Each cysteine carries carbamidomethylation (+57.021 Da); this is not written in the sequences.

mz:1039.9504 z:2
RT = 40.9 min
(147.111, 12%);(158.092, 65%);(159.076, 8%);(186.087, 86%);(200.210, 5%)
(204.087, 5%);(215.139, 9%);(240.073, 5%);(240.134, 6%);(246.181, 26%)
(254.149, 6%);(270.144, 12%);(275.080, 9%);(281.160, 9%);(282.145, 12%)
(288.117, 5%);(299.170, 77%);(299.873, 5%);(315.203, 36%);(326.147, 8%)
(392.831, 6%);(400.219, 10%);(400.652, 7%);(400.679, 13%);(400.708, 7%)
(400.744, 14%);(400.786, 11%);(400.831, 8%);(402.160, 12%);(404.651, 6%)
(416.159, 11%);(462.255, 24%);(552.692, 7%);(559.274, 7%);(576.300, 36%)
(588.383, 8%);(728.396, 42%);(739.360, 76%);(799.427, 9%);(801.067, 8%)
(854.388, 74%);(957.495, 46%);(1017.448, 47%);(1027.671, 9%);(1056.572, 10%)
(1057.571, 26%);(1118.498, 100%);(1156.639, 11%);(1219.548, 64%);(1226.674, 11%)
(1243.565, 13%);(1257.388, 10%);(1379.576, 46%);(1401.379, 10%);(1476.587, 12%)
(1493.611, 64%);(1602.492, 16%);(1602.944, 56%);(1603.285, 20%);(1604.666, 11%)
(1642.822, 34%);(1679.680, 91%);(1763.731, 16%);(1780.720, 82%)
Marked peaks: {"147.111": "y(1) +K", "246.181": "y(2) +V", "462.255": "y(4) +SE", "576.300": "y(5) +N", "739.360": "y(6) +Y", "854.388": "y(7) +D", "1017.448": "y(8) +Y", "1118.498": "y(9) +T", "1219.548": "y(10) +T", "1379.576": "y(11) +C", "1493.611": "y(12) +N", "1679.680": "y(14) +GE", "1780.720": "y(15) +T", "186.087": "b(2) +NA", "299.170": "b(3) +I", "400.219": "b(4) +T", "559.274": "y(5)-17", "1476.587": "y(12)-17", "281.160": "b(3)-18", "282.145": "b(3)-17", "158.092": "a(2)", "159.076": "internal TG", "215.139": "internal IT", "275.080": "internal NC", "288.117": "internal TGE", "402.160": "internal TGEN"}
Likeliest peptide: NAITGENCTTYDYNSEVK - secure, 99%
Modifications: only the fixed ones
Theoretical neutral mass: 2077.8899 Da
Backbone bonds with an ion: 14 of 17
Neutral mass: 2077.886 Da
Order not fixed by the main ion series: N1-A2, G5-E6, S15-E16
Likely also present: LSSM(ox)PSACAVVSAAPSSAAPAK (2+), giving y(3) 315.203, y(8) 728.396, y(9) 799.427, y(11) 957.495, y(12) 1056.572, y(14) 1226.674

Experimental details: Sample: Schistosoma mansoni. The sample: material: esophageal fragment of adult worm; time: adult, 45 days after mouse infection. Digestion: trypsin. For these measurements the instrument was Q Exactive HF.